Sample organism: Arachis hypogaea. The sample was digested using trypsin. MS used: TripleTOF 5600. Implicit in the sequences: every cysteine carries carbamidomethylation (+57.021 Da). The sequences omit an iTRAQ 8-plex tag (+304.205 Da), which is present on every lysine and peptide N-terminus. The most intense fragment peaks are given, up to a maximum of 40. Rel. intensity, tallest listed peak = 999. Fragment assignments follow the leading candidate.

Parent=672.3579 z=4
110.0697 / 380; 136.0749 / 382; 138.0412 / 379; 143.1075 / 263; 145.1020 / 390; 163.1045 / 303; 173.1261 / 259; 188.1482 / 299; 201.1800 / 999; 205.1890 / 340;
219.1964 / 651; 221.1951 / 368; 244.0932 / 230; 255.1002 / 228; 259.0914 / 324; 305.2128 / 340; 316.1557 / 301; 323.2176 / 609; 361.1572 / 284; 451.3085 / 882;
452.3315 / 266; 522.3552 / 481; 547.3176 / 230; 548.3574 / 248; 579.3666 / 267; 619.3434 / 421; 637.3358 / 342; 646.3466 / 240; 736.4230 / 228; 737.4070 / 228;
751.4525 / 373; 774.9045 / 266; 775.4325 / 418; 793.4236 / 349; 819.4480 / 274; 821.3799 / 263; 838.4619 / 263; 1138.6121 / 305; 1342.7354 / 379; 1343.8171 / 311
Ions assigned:
451.3085 → y1
579.3666 → y2
619.3434 → b4-H2O
637.3358 → b4
736.4230 → b5
751.4525 → y4
774.9045 → y13^2
819.4480 → b6-H2O
1138.6121 → b9
First choice: SASSVTVDSPPESSSAAAATQK - weak
Measured neutral mass: 2685.402 Da